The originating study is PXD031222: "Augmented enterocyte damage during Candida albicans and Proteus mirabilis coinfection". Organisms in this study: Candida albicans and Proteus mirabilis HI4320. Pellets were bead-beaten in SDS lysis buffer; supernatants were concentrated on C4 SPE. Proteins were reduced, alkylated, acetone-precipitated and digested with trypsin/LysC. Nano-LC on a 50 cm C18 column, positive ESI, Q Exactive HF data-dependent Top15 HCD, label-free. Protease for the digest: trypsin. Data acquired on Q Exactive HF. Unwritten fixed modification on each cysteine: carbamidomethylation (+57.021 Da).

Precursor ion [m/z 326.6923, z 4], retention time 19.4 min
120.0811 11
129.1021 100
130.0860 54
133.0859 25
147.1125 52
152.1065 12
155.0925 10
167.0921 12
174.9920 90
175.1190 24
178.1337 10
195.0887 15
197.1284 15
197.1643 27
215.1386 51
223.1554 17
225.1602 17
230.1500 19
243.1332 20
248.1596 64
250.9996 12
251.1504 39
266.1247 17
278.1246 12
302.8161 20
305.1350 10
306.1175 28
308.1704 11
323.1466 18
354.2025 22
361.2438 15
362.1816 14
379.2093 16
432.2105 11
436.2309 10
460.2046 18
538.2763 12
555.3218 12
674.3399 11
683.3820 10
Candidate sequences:
#1 KLELHQGHLTK - confident
Modified residues: none
Error: -0.6 ppm
Intensity explained: 46%
Bonds covered: 5 of 10
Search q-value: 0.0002
Source protein: ATP-dependent protease subunit HslV (hslV, B4F172)
Position in protein: 64-74
Neutral mass: 1302.740 Da
Annotation: 129.1021: y1-H2O, 130.0860: y1-NH3, 147.1125: y1, 225.1602: b2-NH3, 230.1500: y2-H2O, 248.1596: y2, 308.1704: GHL internal, 323.1466: HQG internal, 354.2025: b3-NH3, 361.2438: y3, 379.2093: LHQ internal, 436.2309: LHQG internal, 460.2046: HQGH internal, 555.3218: y5, 683.3820: y6